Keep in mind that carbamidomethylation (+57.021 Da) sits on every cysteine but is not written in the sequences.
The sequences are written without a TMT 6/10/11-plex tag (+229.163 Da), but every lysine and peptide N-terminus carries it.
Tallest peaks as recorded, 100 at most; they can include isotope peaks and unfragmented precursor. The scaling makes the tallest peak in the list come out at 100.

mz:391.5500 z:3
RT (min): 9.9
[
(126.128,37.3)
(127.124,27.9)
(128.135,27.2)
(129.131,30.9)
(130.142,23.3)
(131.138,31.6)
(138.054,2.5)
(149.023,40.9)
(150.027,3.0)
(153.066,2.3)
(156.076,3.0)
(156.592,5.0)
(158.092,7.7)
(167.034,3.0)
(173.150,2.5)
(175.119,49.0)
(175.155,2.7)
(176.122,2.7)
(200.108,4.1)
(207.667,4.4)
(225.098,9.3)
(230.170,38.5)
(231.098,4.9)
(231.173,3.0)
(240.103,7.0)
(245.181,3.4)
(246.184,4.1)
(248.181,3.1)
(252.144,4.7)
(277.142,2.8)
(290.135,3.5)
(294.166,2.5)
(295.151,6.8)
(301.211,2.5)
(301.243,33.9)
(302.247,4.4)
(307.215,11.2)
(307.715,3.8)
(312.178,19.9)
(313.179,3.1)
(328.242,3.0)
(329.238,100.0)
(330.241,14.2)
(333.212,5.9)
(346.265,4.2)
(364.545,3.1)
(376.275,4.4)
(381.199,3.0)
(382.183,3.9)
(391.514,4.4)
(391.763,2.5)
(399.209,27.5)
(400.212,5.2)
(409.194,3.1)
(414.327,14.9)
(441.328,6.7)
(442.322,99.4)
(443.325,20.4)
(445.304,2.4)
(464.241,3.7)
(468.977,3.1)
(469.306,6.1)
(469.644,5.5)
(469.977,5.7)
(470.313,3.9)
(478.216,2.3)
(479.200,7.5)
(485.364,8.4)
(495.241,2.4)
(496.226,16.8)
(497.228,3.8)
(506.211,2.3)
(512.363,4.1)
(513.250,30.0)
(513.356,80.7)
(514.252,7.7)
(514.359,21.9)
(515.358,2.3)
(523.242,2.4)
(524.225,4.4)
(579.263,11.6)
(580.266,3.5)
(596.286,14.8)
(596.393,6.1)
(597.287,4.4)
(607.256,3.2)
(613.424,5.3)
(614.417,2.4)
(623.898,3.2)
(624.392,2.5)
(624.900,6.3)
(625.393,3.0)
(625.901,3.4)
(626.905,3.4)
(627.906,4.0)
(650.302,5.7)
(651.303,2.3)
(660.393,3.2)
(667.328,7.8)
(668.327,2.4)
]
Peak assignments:
  175.119 y1
  312.178 y2
  156.592 y2²⁺
  399.209 y3
  200.108 y3²⁺
  513.250 y4
  329.238 b1
  442.322 b2
  513.356 b3
  660.393 b4
  158.092 y1-NH3
  294.166 y2-H2O
  295.151 y2-NH3
  381.199 y3-H2O
  382.183 y3-NH3
  495.241 y4-H2O
  496.226 y4-NH3
  596.286 y5-CH4SO
  667.328 y6-CH4SO
  596.393 b4-CH4SO
  301.243 a1
  414.327 a2
  485.364 a3
  225.098 int SH
  230.170 intact tag
  126.128 reporter ion
  127.124 reporter ion
  128.135 reporter ion
  129.131 reporter ion
  130.142 reporter ion
  131.138 reporter ion
  176.122 y1 13C
  231.173 intact tag 13C
  302.247 a1 13C
  313.179 y2 13C
  330.241 b1 13C
  400.212 y3 13C
  443.325 b2 13C
  497.228 y4-NH3 13C
  514.252 y4 13C
  514.359 b3 13C
  515.358 b3 13C2
  597.287 y5-CH4SO 13C
  668.327 y6-CH4SO 13C
Best hit: VIAM(+15.99)NSHR 99%
Mods: oxidation on M4; Theoretical neutral mass: 1171.6335 Da; Mass error: -4.5 ppm; Backbone bonds with an ion: 7 of 7; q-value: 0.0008; Precursor neutral mass: 1171.628 Da; Residues the ladder does not order: none

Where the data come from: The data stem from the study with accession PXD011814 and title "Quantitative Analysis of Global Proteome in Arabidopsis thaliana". Sample from Arabidopsis thaliana. Sample conditions: material: seedling. The sample was digested using trypsin. These are HCD spectra acquired on Q Exactive.